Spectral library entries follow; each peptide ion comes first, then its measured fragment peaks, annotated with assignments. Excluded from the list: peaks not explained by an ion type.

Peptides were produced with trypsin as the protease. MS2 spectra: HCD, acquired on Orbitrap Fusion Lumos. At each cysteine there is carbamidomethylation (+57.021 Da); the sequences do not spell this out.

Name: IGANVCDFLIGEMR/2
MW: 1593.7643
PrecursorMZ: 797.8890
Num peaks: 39
101.071 35 int GA-CO
120.081 93 imm F
129.066 36 int GA
133.044 30 imm C(cam)
143.118 65 a2
158.093 28 y1-NH3
171.113 294 b2
175.120 153 y1
186.088 129 int AN
186.124 182 int NV-CO
214.119 71 int NV
242.151 148 b3
243.110 175 int GAN
276.066 34 int CD
285.157 64 int ANV
306.161 304 y2
328.199 54 a4
339.168 92 b4-NH3
342.179 248 int GANV
356.194 262 b4
423.135 56 int CDF
427.268 161 a5
435.204 56 y3
438.237 137 b5-NH3
455.263 182 b5
492.226 709 y4
536.220 46 int CDFL
605.310 347 y5
718.394 269 y6
860.368 33 b8-NH3
865.463 361 y7
877.390 32 b8
980.490 394 y8
990.475 32 b9
1123.500 41 y9-NH3
1140.521 999 y9
1239.589 211 y10
1353.633 69 y11
1481.691 42 y13
Match confidence: confident

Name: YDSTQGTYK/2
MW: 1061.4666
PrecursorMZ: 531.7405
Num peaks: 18
84.045 109 imm Q-NH3
84.081 225 imm K-NH3
101.071 48 imm Q
129.103 457 y1-H2O
130.087 83 y1-NH3
136.076 999 imm Y
147.113 149 y1
251.103 210 a2
279.098 194 b2
310.177 34 y2
468.246 71 y4
579.278 35 y5-NH3
596.306 52 y5
697.352 65 y6
766.373 41 y7-H2O
784.385 282 y7
881.400 43 y8-H2O
899.411 154 y8
Match confidence: confident